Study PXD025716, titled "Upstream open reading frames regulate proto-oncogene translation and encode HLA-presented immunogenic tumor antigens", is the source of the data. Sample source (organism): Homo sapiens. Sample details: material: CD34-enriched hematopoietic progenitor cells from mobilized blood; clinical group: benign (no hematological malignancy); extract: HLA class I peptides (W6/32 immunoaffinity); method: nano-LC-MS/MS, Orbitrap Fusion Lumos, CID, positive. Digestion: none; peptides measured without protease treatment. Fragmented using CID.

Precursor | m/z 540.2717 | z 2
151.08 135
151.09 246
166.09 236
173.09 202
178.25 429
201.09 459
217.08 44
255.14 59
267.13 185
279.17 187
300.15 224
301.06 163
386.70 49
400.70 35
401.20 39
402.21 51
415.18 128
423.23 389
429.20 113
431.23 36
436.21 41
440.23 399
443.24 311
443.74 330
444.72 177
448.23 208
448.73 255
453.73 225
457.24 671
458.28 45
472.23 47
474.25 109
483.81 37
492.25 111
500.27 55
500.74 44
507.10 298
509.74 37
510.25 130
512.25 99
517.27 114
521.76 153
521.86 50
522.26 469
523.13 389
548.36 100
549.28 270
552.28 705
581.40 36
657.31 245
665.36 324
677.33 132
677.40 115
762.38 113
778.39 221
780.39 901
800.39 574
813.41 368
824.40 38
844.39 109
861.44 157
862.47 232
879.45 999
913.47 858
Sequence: AEVDLERTF
Match confidence: secure
PTMs: none
Theoretical neutral mass: 1078.5295 Da
Protein match: GMP reductase 1 (GMPR, P36959)
Position in protein: 28-36
Species: Homo sapiens
Measured neutral mass: 1078.529 Da
Assigned peaks:
mz,ion
879.45,y_7
780.39,y_6
552.28,y_4
201.09,b_2
440.23,y_7^2
423.23,y_3
813.41,b_7
665.36,y_5
448.73,b_8-H2O^2
657.31,b_6
166.09,y_1
300.15,b_3
173.09,a_2
267.13,y_2
861.44,y_7-H2O
510.25,b_5-H2O
415.18,b_4
762.38,y_6-H2O
431.23,y_7-H2O^2
Apparently also in the isolation window: SENAERILF/2 at m/z 539.78, with b_2 217.08, y_2 279.17, y_4 548.36, y_5 677.40, b_7 800.39, y_7 862.47, b_8 913.47